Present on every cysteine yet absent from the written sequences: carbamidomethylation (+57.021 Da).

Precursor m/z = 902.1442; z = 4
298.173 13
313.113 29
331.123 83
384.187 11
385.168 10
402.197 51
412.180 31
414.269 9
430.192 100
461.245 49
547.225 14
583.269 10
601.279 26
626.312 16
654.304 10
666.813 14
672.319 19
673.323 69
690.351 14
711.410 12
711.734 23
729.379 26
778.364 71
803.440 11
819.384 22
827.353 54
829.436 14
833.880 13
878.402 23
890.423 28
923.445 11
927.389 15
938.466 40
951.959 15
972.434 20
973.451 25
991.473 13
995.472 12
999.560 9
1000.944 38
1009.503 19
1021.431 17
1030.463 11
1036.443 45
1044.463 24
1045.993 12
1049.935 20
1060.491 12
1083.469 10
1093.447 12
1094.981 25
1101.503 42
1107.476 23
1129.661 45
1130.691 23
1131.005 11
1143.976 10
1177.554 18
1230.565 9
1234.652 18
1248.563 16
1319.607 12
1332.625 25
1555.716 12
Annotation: -
Likeliest peptide: unidentified

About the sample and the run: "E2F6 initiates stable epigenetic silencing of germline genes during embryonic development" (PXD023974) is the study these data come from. The sample was obtained from Mus musculus. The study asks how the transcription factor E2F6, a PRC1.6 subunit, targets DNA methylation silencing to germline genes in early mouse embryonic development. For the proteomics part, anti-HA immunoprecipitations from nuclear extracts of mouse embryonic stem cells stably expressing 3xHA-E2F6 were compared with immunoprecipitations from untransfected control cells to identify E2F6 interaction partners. Sample details: strain: E14TG2a embryonic stem cells; material: nuclear extract; genotype: 3xHA-E2F6 expressing; treatment: anti-HA immunoprecipitation. MS used: Q Exactive Plus.